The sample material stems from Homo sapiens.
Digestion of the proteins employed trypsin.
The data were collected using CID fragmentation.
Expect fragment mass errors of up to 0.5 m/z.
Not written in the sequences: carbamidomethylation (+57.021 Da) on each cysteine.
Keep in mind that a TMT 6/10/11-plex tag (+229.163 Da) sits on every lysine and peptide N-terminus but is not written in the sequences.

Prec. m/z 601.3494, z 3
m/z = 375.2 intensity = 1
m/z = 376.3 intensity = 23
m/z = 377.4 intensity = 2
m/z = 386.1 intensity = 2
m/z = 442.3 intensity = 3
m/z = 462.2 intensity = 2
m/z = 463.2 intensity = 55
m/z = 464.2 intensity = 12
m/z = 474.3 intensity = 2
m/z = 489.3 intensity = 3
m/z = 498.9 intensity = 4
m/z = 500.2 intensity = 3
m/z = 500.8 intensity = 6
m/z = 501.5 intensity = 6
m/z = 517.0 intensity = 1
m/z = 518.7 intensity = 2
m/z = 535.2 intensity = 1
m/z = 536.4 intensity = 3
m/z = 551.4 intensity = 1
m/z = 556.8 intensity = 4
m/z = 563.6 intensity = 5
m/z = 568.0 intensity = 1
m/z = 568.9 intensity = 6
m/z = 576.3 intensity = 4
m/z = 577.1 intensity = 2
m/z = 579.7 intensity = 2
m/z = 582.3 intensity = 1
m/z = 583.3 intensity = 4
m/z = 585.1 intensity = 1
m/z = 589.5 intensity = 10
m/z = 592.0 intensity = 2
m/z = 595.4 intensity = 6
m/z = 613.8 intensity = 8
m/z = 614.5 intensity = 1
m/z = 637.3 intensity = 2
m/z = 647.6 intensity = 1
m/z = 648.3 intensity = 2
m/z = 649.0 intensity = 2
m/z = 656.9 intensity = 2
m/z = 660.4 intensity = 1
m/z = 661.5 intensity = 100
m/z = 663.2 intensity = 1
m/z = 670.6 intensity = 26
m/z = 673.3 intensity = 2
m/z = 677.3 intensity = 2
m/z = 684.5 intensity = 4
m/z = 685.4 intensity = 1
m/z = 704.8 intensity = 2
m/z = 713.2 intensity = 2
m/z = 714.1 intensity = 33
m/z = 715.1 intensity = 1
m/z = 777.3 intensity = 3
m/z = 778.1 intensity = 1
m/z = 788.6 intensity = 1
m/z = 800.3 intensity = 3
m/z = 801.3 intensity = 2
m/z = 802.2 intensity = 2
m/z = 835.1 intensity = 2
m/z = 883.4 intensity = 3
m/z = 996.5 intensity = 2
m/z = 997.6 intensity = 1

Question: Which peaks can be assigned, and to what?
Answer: 376.3 y1, 463.2 y2, 576.3 y3, 677.3 y4, 673.3 b4, 883.4 b6, 442.3 b6^2, 996.5 b7, 498.9 b7^2, 613.8 b9^2, 670.6 b10^2, 714.1 b11^2, 661.5 b10-H2O^2, 377.4 y1 13C, 464.2 y2 13C, 997.6 b7 13C

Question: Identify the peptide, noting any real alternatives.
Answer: DEQAPLLETISK, 0.99

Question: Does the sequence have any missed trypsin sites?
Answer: None present.

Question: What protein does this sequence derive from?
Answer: Glutamate-rich protein 5 (ERICH5, Q6P6B1), residues 212 to 223.